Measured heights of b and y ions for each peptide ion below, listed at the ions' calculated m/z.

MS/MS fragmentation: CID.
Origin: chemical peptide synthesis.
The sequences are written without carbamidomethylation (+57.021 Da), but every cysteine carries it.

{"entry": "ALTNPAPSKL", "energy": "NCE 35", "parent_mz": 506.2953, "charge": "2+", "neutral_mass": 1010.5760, "peakList": {"185.128": [12, "b2"],"260.197": [5, "y2"],"286.176": [9, "b3"],"306.689": [3, "y6(2+)"],"347.229": [4, "y3"],"363.711": [2, "y7(2+)"],"400.219": [17, "b4"],"414.235": [30, "y8(2+)"],"440.748": [7, "b9(2+)"],"444.282": [58, "y4"],"470.777": [3, "y9(2+)"],"497.272": [100, "b5"],"515.319": [4, "y5"],"568.309": [33, "b6"],"612.372": [62, "y6"],"665.362": [2, "b7"],"726.414": [19, "y7"],"752.394": [6, "b8"],"827.462": [32, "y8"],"880.489": [9, "b9"]}}

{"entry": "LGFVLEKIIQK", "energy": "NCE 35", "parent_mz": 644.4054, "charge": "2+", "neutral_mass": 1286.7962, "peakList": {"275.171": [9, "y2"],"315.221": [3, "y5(2+)"],"318.181": [30, "b3"],"388.255": [17, "y3"],"394.239": [1, "b7(2+)"],"417.250": [17, "b4"],"436.284": [7, "y7(2+)"],"450.781": [1, "b8(2+)"],"485.818": [26, "y8(2+)"],"501.340": [29, "y4"],"507.323": [1, "b9(2+)"],"530.334": [13, "b5"],"559.353": [35, "y9(2+)"],"571.353": [4, "b10(2+)"],"587.863": [73, "y10(2+)"],"629.434": [46, "y5"],"659.376": [13, "b6"],"758.477": [68, "y6"],"787.471": [12, "b7"],"871.561": [100, "y7"],"900.555": [37, "b8"],"970.630": [22, "y8"],"1013.639": [42, "b9"],"1117.698": [3, "y9"],"1141.698": [27, "b10"],"1174.719": [1, "y10"]}}

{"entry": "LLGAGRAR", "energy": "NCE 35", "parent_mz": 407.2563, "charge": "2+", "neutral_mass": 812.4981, "peakList": {"175.119": [24, "y1"],"227.175": [24, "b2"],"230.143": [5, "y4(2+)"],"246.156": [7, "y2"],"265.662": [8, "y5(2+)"],"284.197": [19, "b3"],"294.172": [36, "y6(2+)"],"350.714": [100, "y7(2+)"],"355.234": [13, "b4"],"459.279": [16, "y4"],"530.316": [5, "y5"],"568.357": [15, "b6"],"587.337": [88, "y6"],"639.394": [16, "b7"],"700.421": [15, "y7"]}}

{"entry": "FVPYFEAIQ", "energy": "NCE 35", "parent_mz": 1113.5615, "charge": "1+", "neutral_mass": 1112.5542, "peakList": {"460.240": [1, "y4"],"607.309": [4, "y5"],"654.329": [3, "b5"],"783.371": [12, "b6"],"854.408": [30, "b7"],"867.425": [54, "y7"],"967.492": [100, "b8"]}}

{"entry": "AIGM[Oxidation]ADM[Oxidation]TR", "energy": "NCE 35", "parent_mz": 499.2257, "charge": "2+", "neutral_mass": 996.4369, "peakList": {"175.119": [2, "y1"],"185.128": [14, "b2"],"242.150": [4, "b3"],"276.167": [8, "y2"],"378.654": [5, "y6(2+)"],"389.185": [13, "b4"],"407.165": [73, "y7(2+)"],"423.202": [7, "y3"],"460.222": [9, "b5"],"463.707": [14, "y8(2+)"],"538.229": [21, "y4"],"575.249": [5, "b6"],"609.266": [40, "y5"],"722.285": [4, "b7"],"756.302": [7, "y6"],"813.323": [100, "y7"],"823.332": [3, "b8"]}}

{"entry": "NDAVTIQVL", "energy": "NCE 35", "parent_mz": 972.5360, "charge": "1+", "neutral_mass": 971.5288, "peakList": {"301.114": [3, "b3"],"359.229": [2, "y3"],"400.183": [7, "b4"],"501.230": [4, "b5"],"573.361": [5, "y5"],"614.314": [20, "b6"],"672.429": [1, "y6"],"742.373": [22, "b7"],"841.441": [100, "b8"]}}

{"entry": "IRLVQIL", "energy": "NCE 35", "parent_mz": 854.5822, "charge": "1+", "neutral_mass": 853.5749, "peakList": {"270.192": [6, "b2"],"373.245": [2, "y3"],"383.277": [4, "b3"],"482.345": [10, "b4"],"585.397": [2, "y5"],"610.404": [34, "b5"],"723.488": [41, "b6"],"741.498": [100, "y6"]}}